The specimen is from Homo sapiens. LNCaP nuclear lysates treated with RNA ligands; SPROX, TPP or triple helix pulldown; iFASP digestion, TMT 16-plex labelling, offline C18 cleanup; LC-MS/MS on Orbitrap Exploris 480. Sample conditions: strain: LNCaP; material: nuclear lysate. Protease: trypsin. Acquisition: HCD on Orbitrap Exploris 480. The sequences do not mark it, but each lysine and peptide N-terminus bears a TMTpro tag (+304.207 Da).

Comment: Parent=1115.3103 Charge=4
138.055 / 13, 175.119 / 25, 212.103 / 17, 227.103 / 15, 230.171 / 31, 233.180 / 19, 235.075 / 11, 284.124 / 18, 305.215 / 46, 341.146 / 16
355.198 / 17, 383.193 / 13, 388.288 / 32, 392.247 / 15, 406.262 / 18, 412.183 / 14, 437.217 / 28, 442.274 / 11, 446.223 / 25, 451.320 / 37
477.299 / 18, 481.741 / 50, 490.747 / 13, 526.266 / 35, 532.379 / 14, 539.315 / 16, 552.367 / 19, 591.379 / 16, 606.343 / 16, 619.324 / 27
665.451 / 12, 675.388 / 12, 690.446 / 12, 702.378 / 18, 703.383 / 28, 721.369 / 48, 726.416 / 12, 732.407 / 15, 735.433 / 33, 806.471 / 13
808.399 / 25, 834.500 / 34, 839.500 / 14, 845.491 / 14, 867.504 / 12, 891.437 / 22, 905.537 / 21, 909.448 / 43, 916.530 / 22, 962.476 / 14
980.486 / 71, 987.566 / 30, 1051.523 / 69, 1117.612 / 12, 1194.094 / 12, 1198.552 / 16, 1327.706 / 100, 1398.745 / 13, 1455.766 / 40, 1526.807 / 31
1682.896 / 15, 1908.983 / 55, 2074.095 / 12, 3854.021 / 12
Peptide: TAEDSTAAM[Oxidation]SSDSAAGSSAKVPEGVAGAPNEAALLALMER, probability 99%
Modified residues: oxidation on M9; Formula: C173[13C]14H311N47[15N]4O69S2; Monoisotopic mass: 4457.2187 Da; Bonds covered: 21 of 39; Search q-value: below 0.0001; Source protein: RNA-binding protein 47 (RBM47, A0AV96); Measured neutral mass: 4457.212 Da; Residues the ladder does not order: S10-V21, P22-E23, G24-V25, P29-E31, A36-E39
Fragment ions:
ion	m/z
y(1)+	175.119
y(5)+	619.324
y(6)+	732.407
y(7)+	845.491
y(8)+	916.530
y(9)+	987.566
y(12)+	1327.706
y(13)+	1398.745
y(14)+	1455.766
y(15)+	1526.807
y(17)+	1682.896
y(19)+	1908.983
b(1)+	406.262
b(2)+	477.299
b(3)+	606.343
b(4)+	721.369
b(5)+	808.399
b(6)+	909.448
b(7)+	980.486
b(8)+	1051.523
b(9)+	1198.552
b(6)-H2O+	891.437
b(7)-H2O+	962.476
PN internal	212.103
PE internal	227.103
M[Oxidation]S internal	235.075
PEG internal	284.124
PNE internal	341.146
VPEG internal	383.193
APNE internal	412.183
KV internal	532.379
SAK internal	591.379
SAKV internal	690.446
cleaved tag	305.215